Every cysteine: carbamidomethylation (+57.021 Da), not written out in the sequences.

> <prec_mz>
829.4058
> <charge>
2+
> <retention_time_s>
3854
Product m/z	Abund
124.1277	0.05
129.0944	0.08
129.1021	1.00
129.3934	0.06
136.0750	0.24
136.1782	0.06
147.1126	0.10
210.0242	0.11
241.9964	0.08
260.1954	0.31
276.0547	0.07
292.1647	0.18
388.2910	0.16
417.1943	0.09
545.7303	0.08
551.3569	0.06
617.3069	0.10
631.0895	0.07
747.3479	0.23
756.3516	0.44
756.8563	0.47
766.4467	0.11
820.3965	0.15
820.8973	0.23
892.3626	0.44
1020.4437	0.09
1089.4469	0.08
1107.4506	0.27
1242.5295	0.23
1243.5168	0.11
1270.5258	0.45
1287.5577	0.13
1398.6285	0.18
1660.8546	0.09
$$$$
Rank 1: RMESLCDQSYKLK - almost certain, 99%
Formula: C69H116N20O23S2 | Calculated mass: 1656.7964 Da | Mass error: +0.4 ppm | Intensity explained: 85%
Matched peaks: {"147.1126": "y1 +K", "260.1954": "y2 +L", "388.2910": "y3 +K", "551.3569": "y4 +Y", "766.4467": "y6 +QS", "417.1943": "b3 +RME", "617.3069": "b5 +SL", "892.3626": "b7 +CD", "1020.4437": "b8 +Q", "1107.4506": "b9 +S", "1270.5258": "b10 +Y", "1398.6285": "b11 +K", "756.3516": "b12 2+ +L", "129.1021": "y1-H2O", "1089.4469": "b9-H2O", "747.3479": "b12-H2O 2+", "1242.5295": "a10", "820.3965": "precursor-H2O 2+", "820.8973": "precursor-NH3 2+", "292.1647": "int(YK)", "136.0750": "imm(Y)", "756.8563": "b12 2+ isotope"}

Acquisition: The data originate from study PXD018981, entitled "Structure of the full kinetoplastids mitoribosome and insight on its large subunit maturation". Species listed for the study: Leishmania tarentolae and Trypanosoma cruzi cruzi. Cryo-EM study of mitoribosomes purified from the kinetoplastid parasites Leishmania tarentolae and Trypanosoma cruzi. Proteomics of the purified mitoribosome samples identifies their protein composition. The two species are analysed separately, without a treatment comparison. Protease used: trypsin. The peptides were measured on Q Exactive.